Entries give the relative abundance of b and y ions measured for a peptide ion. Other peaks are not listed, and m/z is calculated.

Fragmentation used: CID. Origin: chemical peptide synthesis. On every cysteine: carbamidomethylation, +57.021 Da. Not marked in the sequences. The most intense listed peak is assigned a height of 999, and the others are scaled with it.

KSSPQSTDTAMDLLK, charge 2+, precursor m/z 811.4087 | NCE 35
260.20 (I=117) y2
303.17 (I=85) b3
373.28 (I=345) y3
400.22 (I=41) b4
416.20 (I=18) b8^2
466.72 (I=39) b9^2
488.31 (I=180) y4
502.24 (I=44) b10^2
504.26 (I=12) y9^2
528.28 (I=148) b5
547.77 (I=33) y10^2
567.76 (I=78) b11^2
611.80 (I=45) y11^2
615.31 (I=54) b6
619.35 (I=222) y5
625.27 (I=220) b12^2
660.33 (I=755) y12^2
681.81 (I=244) b13^2
690.39 (I=227) y6
703.85 (I=494) y13^2
716.36 (I=165) b7
738.36 (I=376) b14^2
747.36 (I=896) y14^2
791.43 (I=694) y7
831.38 (I=525) b8
906.46 (I=293) y8
932.43 (I=88) b9
1003.47 (I=186) b10
1007.51 (I=300) y9
1094.54 (I=655) y10
1134.51 (I=140) b11
1222.60 (I=82) y11
1249.54 (I=815) b12
1319.65 (I=999) y12
1362.62 (I=519) b13
1406.68 (I=243) y13
1475.70 (I=622) b14
1493.72 (I=641) y14

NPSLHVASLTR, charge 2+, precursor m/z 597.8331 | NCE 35
175.12 (I=14) y1
212.10 (I=70) b2
274.16 (I=22) y5^2
275.14 (I=9) b5^2
276.17 (I=29) y2
299.14 (I=35) b3
360.20 (I=16) b7^2
389.25 (I=46) y3
392.23 (I=132) y7^2
412.22 (I=115) b4
448.77 (I=128) y8^2
460.25 (I=38) b9^2
476.28 (I=144) y4
492.29 (I=534) y9^2
540.81 (I=592) y10^2
547.32 (I=463) y5
549.28 (I=203) b5
646.39 (I=343) y6
648.35 (I=228) b6
719.38 (I=102) b7
783.45 (I=999) y7
806.42 (I=44) b8
896.53 (I=290) y8
919.50 (I=34) b9
983.56 (I=132) y9
1020.55 (I=46) b10
1080.62 (I=3) y10

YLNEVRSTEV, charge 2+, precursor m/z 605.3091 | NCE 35
247.13 (I=49) y2
277.15 (I=238) b2
296.16 (I=1) y5^2
348.18 (I=18) y3
388.21 (I=4) b6^2
391.20 (I=96) b3
410.21 (I=3) y7^2
435.21 (I=51) y4
467.24 (I=72) y8^2
482.25 (I=31) b8^2
520.24 (I=201) b4
523.78 (I=51) y9^2
546.77 (I=999) b9^2
591.31 (I=381) y5

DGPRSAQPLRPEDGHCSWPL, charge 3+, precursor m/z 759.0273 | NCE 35
229.15 (I=88) y2
257.12 (I=3) b5^2
400.18 (I=3) y6^2
415.23 (I=32) y3
426.21 (I=5) b4
461.74 (I=1) b9^2
486.21 (I=2) y8^2
502.27 (I=3) y4
513.24 (I=2) b5
550.73 (I=7) y9^2
588.32 (I=11) b11^2
599.25 (I=22) y10^2
652.84 (I=94) b12^2
662.30 (I=173) y5
677.30 (I=300) y11^2
710.35 (I=158) b13^2
712.34 (I=19) b7
733.85 (I=21) y12^2
782.37 (I=1) y13^2
799.36 (I=10) y6
807.39 (I=92) b15^2
809.39 (I=7) b8
846.40 (I=9) y14^2
856.38 (I=26) y7
881.92 (I=5) y15^2
887.41 (I=55) b16^2
925.44 (I=1) y16^2
930.92 (I=75) b17^2
971.40 (I=13) y8
1003.49 (I=21) y17^2
1023.96 (I=999) b18^2
1078.58 (I=3) b10
1080.52 (I=3) y19^2
1100.45 (I=2) y9
1175.63 (I=4) b11
1197.50 (I=10) y10
1304.67 (I=4) b12
1419.70 (I=15) b13

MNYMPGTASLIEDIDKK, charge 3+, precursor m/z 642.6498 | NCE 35
246.09 (I=95) b2
252.16 (I=4) y4^2
275.21 (I=38) y2
374.20 (I=4) y6^2
390.23 (I=2) y3
409.15 (I=140) b3
487.28 (I=8) y8^2
503.32 (I=10) y4
540.19 (I=41) b4
566.32 (I=1) y10^2
637.25 (I=2) b5
693.88 (I=490) y13^2
694.27 (I=559) b6
747.39 (I=18) y6
759.40 (I=308) y14^2
795.32 (I=5) b7
840.93 (I=999) y15^2
860.47 (I=10) y7
866.35 (I=6) b8
890.42 (I=26) b16^2
897.95 (I=356) y16^2
973.56 (I=3) y8
1060.59 (I=1) y9
1066.47 (I=3) b10
1179.55 (I=2) b11
1289.69 (I=1) y12
1308.60 (I=1) b12
1386.75 (I=4) y13
1536.71 (I=1) b14
1651.73 (I=1) b15

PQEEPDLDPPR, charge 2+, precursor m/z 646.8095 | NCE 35
226.12 (I=49) b2
272.17 (I=8) y2
299.17 (I=1) y5^2
355.16 (I=44) b3
369.22 (I=948) y3
405.21 (I=7) y7^2
469.73 (I=2) y8^2
484.20 (I=178) b4
484.25 (I=178) y4
534.25 (I=2) y9^2
581.26 (I=11) b5
597.34 (I=53) y5
598.28 (I=24) y10^2
696.28 (I=46) b6
712.36 (I=11) y6
809.37 (I=250) b7
809.42 (I=250) y7
924.39 (I=999) b8
938.46 (I=61) y8
1021.45 (I=1) b9
1067.50 (I=158) y9
1118.50 (I=4) b10
1195.56 (I=5) y10

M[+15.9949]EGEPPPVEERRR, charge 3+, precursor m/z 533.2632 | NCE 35
166.11 (I=2) y2^2
175.12 (I=8) y1
244.16 (I=57) y3^2
277.09 (I=66) b2
308.69 (I=8) y4^2
331.22 (I=1) y2
334.11 (I=24) b3
373.21 (I=4) y5^2
422.74 (I=7) y6^2
463.15 (I=175) b4
471.27 (I=10) y7^2
487.32 (I=22) y3
519.79 (I=56) y8^2
560.20 (I=9) b5
568.32 (I=999) y9^2
616.36 (I=5) y4
632.84 (I=69) y10^2
634.28 (I=22) b11^2
657.25 (I=5) b6
661.35 (I=403) y11^2
712.34 (I=21) b12^2
725.87 (I=43) y12^2
745.41 (I=2) y5
754.31 (I=3) b7
844.47 (I=1) y6
853.38 (I=1) b8
941.53 (I=1) y7
982.42 (I=1) b9
1038.58 (I=1) y8
1111.46 (I=1) b10

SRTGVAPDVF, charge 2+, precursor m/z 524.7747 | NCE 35
166.09 (I=84) y1
244.14 (I=12) b2
265.15 (I=23) y2
335.19 (I=6) b7^2
345.19 (I=1) b3
380.18 (I=5) y3
392.70 (I=24) b8^2
402.21 (I=4) b4
442.24 (I=999) b9^2
477.23 (I=234) y4
481.26 (I=3) y9^2
501.28 (I=132) b5
548.27 (I=86) y5
572.32 (I=272) b6
647.34 (I=3) y6
669.37 (I=6) b7
704.36 (I=5) y7
784.39 (I=69) b8
805.41 (I=21) y8
883.46 (I=261) b9

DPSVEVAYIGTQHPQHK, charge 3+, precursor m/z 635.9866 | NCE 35
213.09 (I=27) b2
255.15 (I=2) y4^2
284.17 (I=7) y2
300.12 (I=34) b3
323.67 (I=4) y5^2
399.19 (I=31) b4
412.23 (I=3) y3
438.23 (I=19) y7^2
466.74 (I=34) y8^2
509.28 (I=40) y4
523.28 (I=31) y9^2
528.23 (I=57) b5
604.81 (I=75) y10^2
627.30 (I=85) b6
646.34 (I=9) y5
689.86 (I=134) y12^2
698.34 (I=27) b7
699.34 (I=20) b13^2
747.86 (I=2) b14^2
754.39 (I=999) y13^2
774.40 (I=9) y6
803.92 (I=247) y14^2
847.44 (I=359) y15^2
861.40 (I=13) b8
875.45 (I=4) y7
880.42 (I=13) b16^2
895.96 (I=10) y16^2
932.47 (I=20) y8
974.48 (I=12) b9
1031.50 (I=8) b10
1045.55 (I=4) y9
1208.62 (I=1) y10
1260.61 (I=1) b12
1279.65 (I=1) y11
1397.67 (I=1) b13

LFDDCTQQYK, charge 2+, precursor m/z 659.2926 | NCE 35
261.16 (I=161) b2
310.18 (I=118) y2
376.19 (I=92) b3
414.19 (I=10) y6^2
438.23 (I=103) y3
491.21 (I=104) b4
529.22 (I=57) y8^2
566.29 (I=94) y4
602.75 (I=240) y9^2
651.24 (I=88) b5
667.34 (I=109) y5
752.29 (I=35) b6
827.37 (I=209) y6
880.35 (I=61) b7
942.40 (I=258) y7
1008.41 (I=94) b8
1057.43 (I=999) y8
1171.47 (I=89) b9
1204.49 (I=42) y9

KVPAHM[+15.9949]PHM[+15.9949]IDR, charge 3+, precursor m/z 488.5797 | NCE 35
175.12 (I=19) y1
202.12 (I=1) y3^2
228.17 (I=76) b2
267.16 (I=4) b5^2
275.64 (I=1) y4^2
290.15 (I=5) y2
325.22 (I=1) b3
340.68 (I=12) b6^2
344.17 (I=5) y5^2
392.69 (I=18) y6^2
396.26 (I=4) b4
403.23 (I=10) y3
457.74 (I=7) b8^2
466.21 (I=29) y7^2
531.25 (I=3) b9^2
533.32 (I=13) b5
534.74 (I=44) y8^2
550.27 (I=16) y4
570.26 (I=8) y9^2
587.80 (I=17) b10^2
618.78 (I=999) y10^2
645.31 (I=65) b11^2
668.32 (I=291) y11^2
680.35 (I=9) b6
687.32 (I=6) y5
784.38 (I=30) y6
931.41 (I=5) y7
1068.47 (I=1) y8

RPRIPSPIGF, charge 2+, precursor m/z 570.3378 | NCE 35
166.09 (I=81) y1
223.11 (I=126) y2
254.16 (I=220) b2
310.70 (I=18) b5^2
336.19 (I=21) y3
354.22 (I=72) b6^2
402.75 (I=33) b7^2
410.26 (I=88) b3
433.24 (I=211) y4
459.29 (I=358) b8^2
487.80 (I=999) b9^2
492.29 (I=72) y9^2
520.28 (I=90) y5
523.35 (I=94) b4
617.33 (I=140) y6
620.40 (I=30) b5
707.43 (I=36) b6
730.41 (I=114) y7
804.48 (I=15) b7
886.51 (I=269) y8
917.57 (I=21) b8
974.59 (I=105) b9
983.57 (I=393) y9